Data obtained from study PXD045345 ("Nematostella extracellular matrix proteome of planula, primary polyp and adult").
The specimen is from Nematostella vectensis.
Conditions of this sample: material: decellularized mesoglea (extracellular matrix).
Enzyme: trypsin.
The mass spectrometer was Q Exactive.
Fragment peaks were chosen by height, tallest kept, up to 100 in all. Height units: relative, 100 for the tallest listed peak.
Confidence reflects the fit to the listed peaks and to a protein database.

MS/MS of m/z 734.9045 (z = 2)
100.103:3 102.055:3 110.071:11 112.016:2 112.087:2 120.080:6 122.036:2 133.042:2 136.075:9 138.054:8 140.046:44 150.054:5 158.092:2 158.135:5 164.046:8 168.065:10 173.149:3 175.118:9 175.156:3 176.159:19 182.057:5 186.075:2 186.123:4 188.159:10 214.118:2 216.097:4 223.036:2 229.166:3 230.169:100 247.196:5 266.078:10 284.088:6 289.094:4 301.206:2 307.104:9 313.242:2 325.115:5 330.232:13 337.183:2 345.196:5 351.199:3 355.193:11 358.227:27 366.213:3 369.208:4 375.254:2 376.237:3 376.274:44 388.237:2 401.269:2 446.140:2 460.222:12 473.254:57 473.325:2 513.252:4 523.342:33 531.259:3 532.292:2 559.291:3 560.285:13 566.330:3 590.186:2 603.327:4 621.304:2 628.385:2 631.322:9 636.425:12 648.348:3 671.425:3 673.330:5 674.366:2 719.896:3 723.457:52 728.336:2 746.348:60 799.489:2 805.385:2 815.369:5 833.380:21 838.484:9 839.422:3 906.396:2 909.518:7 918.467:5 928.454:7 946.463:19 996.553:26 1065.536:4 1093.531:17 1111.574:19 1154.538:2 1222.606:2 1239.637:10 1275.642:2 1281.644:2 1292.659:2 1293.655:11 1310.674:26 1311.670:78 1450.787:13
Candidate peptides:
* (+229.16)-QDSADSLFK(+229.16), 99%
Mods: a TMT 6/10/11-plex tag on the N-terminus and a TMT 6/10/11-plex tag on K9 | Molecular formula: C59[13C]8H107N13[15N]2O21 | Error: -2.1 ppm | Bond coverage: 8 of 8 | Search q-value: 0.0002 | Protein: Probable ATP-dependent RNA helicase DDX46 (NEMVEDRAFT_v1g164776, A7S034) | Protein's organism: Nematostella vectensis | Neutral mass: 1467.794 Da
Fragment annotation: 120.080 is immonium F; 230.169 is tag ion; 330.232 is a1+; 358.227 is b1+; 376.274 is y1+; 473.254 is b2+; 523.342 is y2+; 532.292 is a3+; 560.285 is b3+; 603.327 is a4+; 631.322 is b4+; 636.425 is y3+; 723.457 is y4+; 728.336 is b5-H2O+; 746.348 is b5+; 805.385 is a6+; 815.369 is b6-H2O+; 833.380 is b6+; 838.484 is y5+; 909.518 is y6+; 918.467 is a7+; 928.454 is b7-H2O+; 946.463 is b7+; 996.553 is y7+; 1065.536 is a8+; 1093.531 is b8+; 1111.574 is y8+